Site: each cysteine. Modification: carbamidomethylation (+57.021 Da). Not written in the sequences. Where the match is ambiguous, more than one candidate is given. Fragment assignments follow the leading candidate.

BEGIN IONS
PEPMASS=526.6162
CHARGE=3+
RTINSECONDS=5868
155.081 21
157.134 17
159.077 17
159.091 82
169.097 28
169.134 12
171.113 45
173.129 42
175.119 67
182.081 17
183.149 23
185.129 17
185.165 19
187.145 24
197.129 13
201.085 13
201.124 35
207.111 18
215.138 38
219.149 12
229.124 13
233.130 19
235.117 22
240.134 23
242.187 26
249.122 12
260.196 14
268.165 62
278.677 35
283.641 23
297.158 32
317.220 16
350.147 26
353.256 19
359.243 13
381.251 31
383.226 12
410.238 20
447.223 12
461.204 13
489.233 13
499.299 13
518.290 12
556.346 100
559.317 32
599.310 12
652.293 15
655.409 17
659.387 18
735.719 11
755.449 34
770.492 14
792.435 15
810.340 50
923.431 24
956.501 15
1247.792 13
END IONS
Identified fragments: 556.346 -> y6, 268.165 -> int. VPA, 810.340 -> b7, 278.677 -> y6^2+, 297.158 -> int. PAAG, 381.251 -> int. LVPA, 242.187 -> y2-H2O, 350.147 -> b3, 923.431 -> b8, 240.134 -> int. PAA, 235.117 -> b2, 410.238 -> y12^3+, 655.409 -> y7, 317.220 -> y3, 260.196 -> y2, 461.204 -> int. DPFT
Candidates:
#1 PHDPFTDLVPAAGIK, 0.99
PTMs: none
Mass error: +1.2 ppm
Matched intensity: 36%
Source protein: Ribosomal protein uS12 methylthiotransferase RimO (rimO, Q1LNN2)
Position in protein: 128-142
Residues the ladder does not order: P1-H2, P4-D7, P10-A12, I14-K15

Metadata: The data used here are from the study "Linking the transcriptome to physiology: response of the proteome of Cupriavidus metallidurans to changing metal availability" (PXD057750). Taxon: Cupriavidus metallidurans CH34. Recorded for this sample: medium: Tris-buffered mineral salt medium with sodium gluconate. Proteins were proteolysed with trypsin. Mass spectrometer Orbitrap Exploris 480, fragmentation HCD.